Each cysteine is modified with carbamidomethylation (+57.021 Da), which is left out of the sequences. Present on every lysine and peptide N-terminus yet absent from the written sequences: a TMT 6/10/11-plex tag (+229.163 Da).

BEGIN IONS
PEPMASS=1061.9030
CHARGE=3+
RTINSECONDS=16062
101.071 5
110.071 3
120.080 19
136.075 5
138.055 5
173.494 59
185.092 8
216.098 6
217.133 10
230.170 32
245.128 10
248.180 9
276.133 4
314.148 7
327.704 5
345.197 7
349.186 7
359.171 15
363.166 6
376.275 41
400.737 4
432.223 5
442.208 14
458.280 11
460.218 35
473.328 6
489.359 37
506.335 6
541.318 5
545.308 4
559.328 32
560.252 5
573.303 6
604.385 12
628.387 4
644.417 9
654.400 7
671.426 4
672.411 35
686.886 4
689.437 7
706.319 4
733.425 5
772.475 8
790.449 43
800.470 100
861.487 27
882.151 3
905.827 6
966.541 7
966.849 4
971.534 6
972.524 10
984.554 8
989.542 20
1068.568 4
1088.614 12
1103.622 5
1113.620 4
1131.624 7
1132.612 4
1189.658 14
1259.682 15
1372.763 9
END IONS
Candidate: DLTIQPSFQLPFNTYTVQAGEDLK (confidence 99%)
Elemental formula: C140[13C]8H229N31[15N]2O44 | Error: -1.1 ppm | Matched intensity: 78% | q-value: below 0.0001 | Observed mass: 3182.687 Da | Residues the ladder does not order: P6-S7, P11-Y15
Ion assignments:
Imm-Q: 101.071
Imm-F: 120.080
Imm-Y: 136.075
PS internal: 185.092
NT internal: 216.098
PF-CO internal: 217.133
tag ion: 230.170
PF internal: 245.128
FQ internal: 276.133
b1: 345.197
PFN internal: 359.171
SFQ internal: 363.166
y1: 376.275
b2: 458.280
QPSF internal: 460.218
y2: 489.359
b3-H2O: 541.318
b3: 559.328
PSFQL internal: 573.303
y3: 604.385
a4: 644.417
b4-H2O: 654.400
b4: 672.411
y4: 733.425
a5: 772.475
y5: 790.449
b5: 800.470
y6: 861.487
b7-H2O: 966.541
y7-H2O: 971.534
y7-NH3: 972.524
b7: 984.554
y7: 989.542
y8: 1088.614
a8: 1103.622
b8-H2O: 1113.620
b8: 1131.624
y9: 1189.658
b9: 1259.682
b10: 1372.763

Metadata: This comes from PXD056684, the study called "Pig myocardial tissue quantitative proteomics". The sample was obtained from Sus scrofa domesticus. Sample details: strain: Large White; material: myocardial tissue. Protein digestion was performed with trypsin. Instrument used: Orbitrap Fusion. Fragmentation used: HCD.